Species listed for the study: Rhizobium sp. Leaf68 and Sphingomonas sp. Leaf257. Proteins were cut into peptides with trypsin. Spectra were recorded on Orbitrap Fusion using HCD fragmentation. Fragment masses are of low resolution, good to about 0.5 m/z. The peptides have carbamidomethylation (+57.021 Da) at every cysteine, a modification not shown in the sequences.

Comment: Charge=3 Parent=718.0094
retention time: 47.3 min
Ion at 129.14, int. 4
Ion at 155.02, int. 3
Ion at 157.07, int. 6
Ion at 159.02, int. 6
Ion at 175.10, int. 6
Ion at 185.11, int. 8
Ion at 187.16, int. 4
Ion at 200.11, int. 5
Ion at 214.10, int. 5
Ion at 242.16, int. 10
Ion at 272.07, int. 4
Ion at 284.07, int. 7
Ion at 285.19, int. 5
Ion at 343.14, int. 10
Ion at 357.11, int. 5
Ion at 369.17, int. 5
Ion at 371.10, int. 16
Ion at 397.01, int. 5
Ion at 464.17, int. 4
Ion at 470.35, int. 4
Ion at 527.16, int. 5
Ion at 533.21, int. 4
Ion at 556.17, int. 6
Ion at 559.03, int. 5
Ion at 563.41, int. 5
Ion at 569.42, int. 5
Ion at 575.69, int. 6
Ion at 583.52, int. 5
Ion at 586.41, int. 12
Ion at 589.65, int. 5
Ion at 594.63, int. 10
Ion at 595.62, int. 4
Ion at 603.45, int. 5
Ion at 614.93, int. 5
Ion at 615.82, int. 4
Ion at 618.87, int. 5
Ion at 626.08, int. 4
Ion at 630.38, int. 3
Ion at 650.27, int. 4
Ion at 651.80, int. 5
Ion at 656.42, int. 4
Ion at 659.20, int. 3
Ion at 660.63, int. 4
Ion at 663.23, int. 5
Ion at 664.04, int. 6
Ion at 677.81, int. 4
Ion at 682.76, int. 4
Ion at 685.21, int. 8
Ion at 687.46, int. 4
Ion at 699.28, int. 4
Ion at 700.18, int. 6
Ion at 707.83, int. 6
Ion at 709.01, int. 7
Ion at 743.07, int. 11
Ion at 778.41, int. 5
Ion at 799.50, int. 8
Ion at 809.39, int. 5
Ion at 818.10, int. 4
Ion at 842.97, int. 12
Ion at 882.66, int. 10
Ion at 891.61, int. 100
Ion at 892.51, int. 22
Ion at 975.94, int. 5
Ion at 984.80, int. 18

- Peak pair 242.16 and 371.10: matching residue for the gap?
  A gap of 128.94 fits glutamate (E), residue mass 129.04.

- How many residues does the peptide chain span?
  The peptide is 20 residues long.

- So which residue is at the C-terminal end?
  Arginine, symbol R.

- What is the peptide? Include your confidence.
  SPGEPSIALEPMSGDDTHRR, near certain

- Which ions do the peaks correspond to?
  175.10 y1; 185.11 b2; 214.10 a3; 242.16 b3; 343.14 a4 or y5^2; 371.10 b4; 569.42 y4; 586.41 y10^2; 594.63 y16^3; 743.07 y13^2; 799.50 y14^2 or y6; 842.97 y15^2 or b17^2; 882.66 y16-18^2; 891.61 y16^2; 984.80 y18^2

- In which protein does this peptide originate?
  Glutamate dehydrogenase (NS319_06555, A0A147I1A8, Sphingomonas sanguinis), residues 49 to 68; it is shared, with other genes numbering 1.

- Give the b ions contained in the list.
  b2, b3 and b4.

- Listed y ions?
  y1, y4, y10, y13, y16 and y18.

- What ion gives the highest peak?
  The ion y16^2 gives the peak at m/z 891.61; it corresponds to the last 16 residues (PSIALEPMSGDDTHRR), charge 2+.